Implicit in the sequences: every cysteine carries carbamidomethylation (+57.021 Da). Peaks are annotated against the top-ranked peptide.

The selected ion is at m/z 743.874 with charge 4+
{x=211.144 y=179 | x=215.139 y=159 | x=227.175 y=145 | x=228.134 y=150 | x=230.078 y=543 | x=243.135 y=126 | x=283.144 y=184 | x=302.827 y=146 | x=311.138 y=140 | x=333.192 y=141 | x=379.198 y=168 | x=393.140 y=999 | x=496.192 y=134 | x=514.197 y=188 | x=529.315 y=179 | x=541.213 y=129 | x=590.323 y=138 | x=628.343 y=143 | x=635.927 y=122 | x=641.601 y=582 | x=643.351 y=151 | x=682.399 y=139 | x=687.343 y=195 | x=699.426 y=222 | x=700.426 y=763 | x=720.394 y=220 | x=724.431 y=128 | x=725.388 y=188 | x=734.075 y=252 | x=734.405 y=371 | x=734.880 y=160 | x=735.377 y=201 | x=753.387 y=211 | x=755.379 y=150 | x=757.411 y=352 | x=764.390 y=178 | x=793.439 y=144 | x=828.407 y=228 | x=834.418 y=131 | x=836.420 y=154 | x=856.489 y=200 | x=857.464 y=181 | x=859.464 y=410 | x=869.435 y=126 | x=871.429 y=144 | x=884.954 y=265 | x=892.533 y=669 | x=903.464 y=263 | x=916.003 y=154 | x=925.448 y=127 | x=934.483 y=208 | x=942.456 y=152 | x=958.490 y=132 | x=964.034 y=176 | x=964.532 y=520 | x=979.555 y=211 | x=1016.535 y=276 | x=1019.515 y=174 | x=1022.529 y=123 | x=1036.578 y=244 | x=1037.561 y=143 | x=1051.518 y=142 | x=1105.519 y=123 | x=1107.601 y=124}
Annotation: 903.46 [y9], 1016.54 [y10 +I], 828.41 [y16^2+], 884.95 [y17^2+ +L], 934.48 [y18^2+ +V], 243.14 [b2 +EL], 871.43 [b10], 942.46 [b11 +A], 1105.52 [b12 +Y], 628.34 [y6-NH3], 755.38 [y15-NH3^2+], 215.14 [a2]
ID: ELGGAIDSGAAYVLEQASSHIGNSTQAAVR, probability 90%
Chemical formula: C125H202N38O46; Explained intensity: 15%; Backbone bonds with an ion: 8 of 29; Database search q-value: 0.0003; Protein: Atlastin-3 (Atl3, Q91YH5); Location: 498-527; Residues whose order the peaks leave open: E1-L2, G3-A10, E15-H20, G22-R30

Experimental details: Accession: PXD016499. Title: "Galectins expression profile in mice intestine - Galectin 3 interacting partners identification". Organism of origin: Mus musculus. The sample: strain: C57BL/6; material: jejunum enterocytes. Peptides were produced with trypsin as the protease. Method used for fragmentation: HCD.